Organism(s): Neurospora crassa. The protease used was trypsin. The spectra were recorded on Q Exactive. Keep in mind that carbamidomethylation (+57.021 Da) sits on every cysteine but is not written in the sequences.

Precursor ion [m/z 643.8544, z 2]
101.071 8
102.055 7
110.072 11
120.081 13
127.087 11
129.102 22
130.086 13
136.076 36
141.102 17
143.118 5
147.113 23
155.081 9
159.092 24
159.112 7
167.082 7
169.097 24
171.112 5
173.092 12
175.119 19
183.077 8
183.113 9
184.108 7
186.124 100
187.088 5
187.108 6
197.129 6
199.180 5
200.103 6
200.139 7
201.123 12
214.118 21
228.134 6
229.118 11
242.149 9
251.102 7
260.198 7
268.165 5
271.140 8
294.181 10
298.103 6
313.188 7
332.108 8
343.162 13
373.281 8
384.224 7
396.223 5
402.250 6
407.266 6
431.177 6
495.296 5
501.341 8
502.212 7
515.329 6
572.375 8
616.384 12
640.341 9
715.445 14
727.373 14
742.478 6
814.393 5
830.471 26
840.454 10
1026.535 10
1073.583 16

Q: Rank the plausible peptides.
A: NVSDEVAAQLLK
Reliability: 0.99

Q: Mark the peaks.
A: imm Q = 101.071, imm E = 102.055, y1-H2O = 129.102, y1-NH3 = 130.086, y1 = 147.113, a2 = 186.124, b2 = 214.118, internal-VAA = 242.149, y2 = 260.198, internal-AAQ = 271.140, internal-AQL = 313.188, internal-SDE = 332.108, y3 = 373.281, internal-AAQL = 384.224, internal-VSDE = 431.177, y4 = 501.341, y5 = 572.375, y7 = 742.478, y10 = 1073.583

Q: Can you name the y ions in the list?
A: y1, y2, y3, y4, y5, y7 and y10.